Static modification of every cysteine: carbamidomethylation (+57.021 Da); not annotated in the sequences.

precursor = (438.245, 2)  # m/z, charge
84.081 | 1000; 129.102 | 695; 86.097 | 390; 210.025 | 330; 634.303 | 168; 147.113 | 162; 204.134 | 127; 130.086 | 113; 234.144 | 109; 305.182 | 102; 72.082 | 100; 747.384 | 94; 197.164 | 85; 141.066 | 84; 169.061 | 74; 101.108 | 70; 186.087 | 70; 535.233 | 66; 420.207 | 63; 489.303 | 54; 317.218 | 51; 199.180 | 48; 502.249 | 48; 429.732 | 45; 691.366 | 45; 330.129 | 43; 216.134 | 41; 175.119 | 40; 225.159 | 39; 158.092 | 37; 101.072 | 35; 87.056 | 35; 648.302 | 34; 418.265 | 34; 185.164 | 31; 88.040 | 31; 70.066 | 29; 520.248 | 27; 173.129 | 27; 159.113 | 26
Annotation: y1 = 147.113 | y2 = 234.144 | y3 = 305.182 | y4 = 420.207 | y5 = 535.233 | y6 = 634.303 | y7 = 747.384 | y1-H2O = 129.102 | y1-NH3 = 130.086 | y2-H2O = 216.134 | b2-NH3 = 225.159 | a1 = 101.108 | p-NH3++ = 429.732 | internal-VDD = 330.129 | immonium V = 72.082 | immonium K-NH3 = 84.081 | immonium L/I = 86.097 | immonium D = 88.040
Potential peptides:
1. KLVDDASK, very high, 99%
Mods: none
Monoisotopic mass: 874.4760 Da
Explained intensity: 71%
Measured neutral mass: 874.475 Da

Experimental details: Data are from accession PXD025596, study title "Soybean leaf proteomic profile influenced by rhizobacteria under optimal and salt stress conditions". The sample was obtained from Glycine max. The sample: material: leaf; setting: growth chamber, vermiculite; time: 28 days after planting. Proteins were subjected to digestion with trypsin. Data acquired on Q Exactive HF.